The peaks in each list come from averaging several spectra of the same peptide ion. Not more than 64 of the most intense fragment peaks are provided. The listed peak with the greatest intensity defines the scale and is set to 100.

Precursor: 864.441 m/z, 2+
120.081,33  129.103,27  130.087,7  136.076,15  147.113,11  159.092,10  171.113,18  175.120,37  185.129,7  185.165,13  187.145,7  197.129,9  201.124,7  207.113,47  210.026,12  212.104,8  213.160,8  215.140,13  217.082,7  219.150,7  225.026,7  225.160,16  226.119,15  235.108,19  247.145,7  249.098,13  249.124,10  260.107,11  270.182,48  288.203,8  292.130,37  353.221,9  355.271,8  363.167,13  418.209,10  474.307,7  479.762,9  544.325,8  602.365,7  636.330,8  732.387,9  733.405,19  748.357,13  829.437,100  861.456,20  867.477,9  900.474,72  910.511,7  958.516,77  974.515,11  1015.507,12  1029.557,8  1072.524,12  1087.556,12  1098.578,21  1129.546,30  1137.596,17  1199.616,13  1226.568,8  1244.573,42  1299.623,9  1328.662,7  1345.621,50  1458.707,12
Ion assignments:
b2	171.11
y1	175.12
int(AI)	185.13
int(VL-28)	185.17
int(LT-28)	187.15
int(LT-18)	197.13
int(VL)	213.16
int(LT)	215.14
int(TS[+27.9949])	217.08
int(APG)	226.12
b3	270.18
y2	288.20
y5	544.33
y7	732.39
y8	829.44
y9	900.47
y10	1015.51
y11	1072.52
y12	1129.55
y13-18	1226.57
y13	1244.57
y14	1345.62
y15	1458.71
Candidate peptides:
- IGVLTS[+27.9949]GGDAPGMNAAIR (secure)
PTMs: formylation on S6
Formula: C72H122N22O25S
Calculated mass: 1726.8672 Da
Bond coverage: 13 of 17
Protein: ATP-dependent 6-phosphofructokinase isozyme 1 (pfkA, P0A796)
Residues: 5-22

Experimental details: Taxon: Escherichia coli. Fragmented by HCD.